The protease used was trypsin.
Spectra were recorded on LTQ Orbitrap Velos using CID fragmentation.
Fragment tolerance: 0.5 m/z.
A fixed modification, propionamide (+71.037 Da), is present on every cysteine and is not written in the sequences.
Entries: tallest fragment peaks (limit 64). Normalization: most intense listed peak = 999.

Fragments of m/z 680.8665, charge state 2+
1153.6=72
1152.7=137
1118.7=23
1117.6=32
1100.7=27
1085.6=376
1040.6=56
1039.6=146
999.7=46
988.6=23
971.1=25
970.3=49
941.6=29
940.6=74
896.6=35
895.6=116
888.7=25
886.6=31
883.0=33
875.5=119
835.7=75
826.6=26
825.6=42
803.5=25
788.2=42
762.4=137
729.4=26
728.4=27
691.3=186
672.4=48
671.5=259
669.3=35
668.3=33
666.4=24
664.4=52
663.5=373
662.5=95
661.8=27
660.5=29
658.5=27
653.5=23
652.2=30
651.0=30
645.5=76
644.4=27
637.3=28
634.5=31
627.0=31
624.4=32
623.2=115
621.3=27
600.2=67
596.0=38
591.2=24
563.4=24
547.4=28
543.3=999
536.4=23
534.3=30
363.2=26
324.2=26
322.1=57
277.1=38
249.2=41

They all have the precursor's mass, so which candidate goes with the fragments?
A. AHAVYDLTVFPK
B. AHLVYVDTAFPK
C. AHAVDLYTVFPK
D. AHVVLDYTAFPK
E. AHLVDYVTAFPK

Choice E (AHLVDYVTAFPK). Totals of matched b and y ions: 5 for A, 8 for B, 5 for C, 5 for D and 11 for E.

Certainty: 99%
Fragment matches: 563.4 is y5 | 662.5 is y6 | 825.6 is y7 | 940.6 is y8 | 1039.6 is y9 | 1152.7 is y10 | 322.1 is b3 | 536.4 is b5 | 1117.6 is b10 | 644.4 is y6-18 | 826.6 is y7 M+1 | 941.6 is y8 M+1 | 1040.6 is y9 M+1 | 1118.7 is b10 M+1 | 1153.6 is y10 M+1